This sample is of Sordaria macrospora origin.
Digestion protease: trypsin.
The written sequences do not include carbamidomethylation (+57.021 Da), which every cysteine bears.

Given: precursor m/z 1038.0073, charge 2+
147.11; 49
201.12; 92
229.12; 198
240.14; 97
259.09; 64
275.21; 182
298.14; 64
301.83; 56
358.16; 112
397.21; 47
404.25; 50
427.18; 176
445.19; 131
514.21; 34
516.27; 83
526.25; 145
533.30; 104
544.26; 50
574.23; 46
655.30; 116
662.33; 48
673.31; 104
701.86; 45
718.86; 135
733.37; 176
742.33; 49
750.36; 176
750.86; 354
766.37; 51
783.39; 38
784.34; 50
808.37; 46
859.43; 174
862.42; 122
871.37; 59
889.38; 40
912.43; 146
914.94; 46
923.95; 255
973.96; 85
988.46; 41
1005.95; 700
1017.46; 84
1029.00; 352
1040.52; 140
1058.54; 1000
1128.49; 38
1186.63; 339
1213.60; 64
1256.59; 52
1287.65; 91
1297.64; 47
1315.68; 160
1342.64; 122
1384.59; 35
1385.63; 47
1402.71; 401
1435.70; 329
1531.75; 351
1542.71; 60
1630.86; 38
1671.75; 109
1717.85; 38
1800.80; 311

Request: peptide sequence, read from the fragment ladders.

The precursor sits at m/z 1038.0073 with charge 2+, so the neutral mass is 2074.000 Da.

y ladder from the C-terminus, baseline water + proton = 19.018:
y1 147.11: +128.09 = K
y2 275.21: +128.10 = K
y3 404.25: +129.04 = E
y4 533.30: +129.05 = E
y5 662.33: +129.03 = E
y6 733.37: +71.04 = A
y7 862.42: +129.05 = E
y9 1058.54: +196.12 = a gap that fits P + V (order open)
y10 1186.63: +128.09 = K
y11 1315.68: +129.05 = E
y12 1402.71: +87.03 = S
y13 1531.75: +129.04 = E
y15 1717.85: +186.10 = a gap that fits S + V (order open)
Interval from the last y ion to the full peptide (MH+): 357.16 = an unread stretch

b ions read from the N-terminal end; the starting point is a proton (1.007):
b2 229.12: +228.11 = a gap that fits D + L/I, or E + V, or M + P (order open)
b3 358.16: +129.04 = E
b4 445.19: +87.03 = S
b5 544.26: +99.07 = V
b6 673.31: +129.05 = E
b8 889.38: +216.07 = a gap that fits D + T, or E + S (order open)
b9 1017.46: +128.08 = K
b(n) 1342.64: +325.18 = an unread stretch
b(n) 1542.71: +200.07 = a gap that fits A + E (order open)
b(n) 1671.75: +129.04 = E
b(n) 1800.80: +129.05 = E
From the last b ion to the whole peptide (MH+, less water): 256.20 = a gap consistent with K + K

The steps fix [gap 228.11]ESVESEK[gap 196.12]EAEEEKK, where a mass stands for residues that they leave open.

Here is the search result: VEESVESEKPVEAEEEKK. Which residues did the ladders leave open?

228.11 = VE (calculated 228.111)
196.12 = PV (calculated 196.121)
Whole peptide: calculated 2073.995 Da, measured 2074.000.

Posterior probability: 0.99
Fragment assignments: 147.11 y_1 | 201.12 a_2 | 229.12 b_2 | 259.09 internal EE | 275.21 y_2 | 358.16 b_3 | 397.21 internal PVEA | 404.25 y_3 | 427.18 b_4-H2O | 445.19 b_4 | 516.27 y_4-NH3 | 526.25 b_5-H2O | 533.30 y_4 | 544.26 b_5 | 655.30 b_6-H2O | 662.33 y_5 | 673.31 b_6 | 701.86 y_12 2+ | 733.37 y_6 | 742.33 b_7-H2O | 766.37 y_13 2+ | 859.43 y_15 2+ | 862.42 y_7 | 871.37 b_8-H2O | 889.38 b_8 | 914.94 y_16-H2O 2+ | 923.95 y_16 2+ | 988.46 y_17 2+ | 1017.46 b_9 | 1029.00 precursor-H2O 2+ | 1040.52 y_9-H2O | 1058.54 y_9 | 1186.63 y_10 | 1213.60 b_11 | 1297.64 y_11-H2O | 1315.68 y_11 | 1342.64 b_12 | 1402.71 y_12 | 1531.75 y_13 | 1542.71 b_14 | 1671.75 b_15 | 1717.85 y_15 | 1800.80 b_16